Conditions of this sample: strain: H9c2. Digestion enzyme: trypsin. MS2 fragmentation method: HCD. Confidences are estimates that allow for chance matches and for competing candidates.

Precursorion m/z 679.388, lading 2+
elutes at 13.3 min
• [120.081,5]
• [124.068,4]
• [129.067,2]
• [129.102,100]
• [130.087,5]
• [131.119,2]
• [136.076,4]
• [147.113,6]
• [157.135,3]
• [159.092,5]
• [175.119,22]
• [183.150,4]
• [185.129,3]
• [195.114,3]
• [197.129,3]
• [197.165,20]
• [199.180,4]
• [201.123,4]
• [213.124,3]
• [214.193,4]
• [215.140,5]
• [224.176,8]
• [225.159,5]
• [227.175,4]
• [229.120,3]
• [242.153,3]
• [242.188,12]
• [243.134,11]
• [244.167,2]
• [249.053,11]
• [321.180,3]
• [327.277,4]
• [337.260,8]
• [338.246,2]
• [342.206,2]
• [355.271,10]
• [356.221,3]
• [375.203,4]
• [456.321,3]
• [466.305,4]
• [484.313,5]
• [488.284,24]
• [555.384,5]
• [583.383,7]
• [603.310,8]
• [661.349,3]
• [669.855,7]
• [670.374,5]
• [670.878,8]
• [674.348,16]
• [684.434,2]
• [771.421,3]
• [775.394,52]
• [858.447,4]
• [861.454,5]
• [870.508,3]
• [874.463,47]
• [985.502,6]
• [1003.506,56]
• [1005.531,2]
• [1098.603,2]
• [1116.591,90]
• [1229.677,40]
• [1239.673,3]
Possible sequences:
#1 KLLEVTADLAER: 99%
Formula: C59H104N16O20
Intensity explained: 69%
Bonds covered: 10 of 11
Measured neutral mass: 1356.761 Da
Ions assigned:
  157.135 int(LA-CO)
  175.119 y(1)
  185.129 int(LA)
  199.180 int(LL-CO)
  201.123 int(VT)
  214.193 a(2)
  215.140 int(LE-CO)
  224.176 b(2)-H2O
  225.159 b(2)-NH3
  227.175 int(LL)
  229.120 int(EV)
  242.188 b(2)
  243.134 int(LE)
  327.277 a(3)
  337.260 b(3)-H2O
  338.246 b(3)-NH3
  342.206 int(LEV)
  355.271 b(3)
  356.221 int(LLE)
  375.203 y(3)
  456.321 a(4)
  466.305 b(4)-H2O
  484.313 b(4)
  488.284 y(4)
  555.384 a(5)
  583.383 b(5)
  603.310 y(5)
  670.878 parent-NH3^2+
  674.348 y(6)
  684.434 b(6)
  775.394 y(7)
  874.463 y(8)
  985.502 y(9)-H2O
  1003.506 y(9)
  1116.591 y(10)
  1229.677 y(11)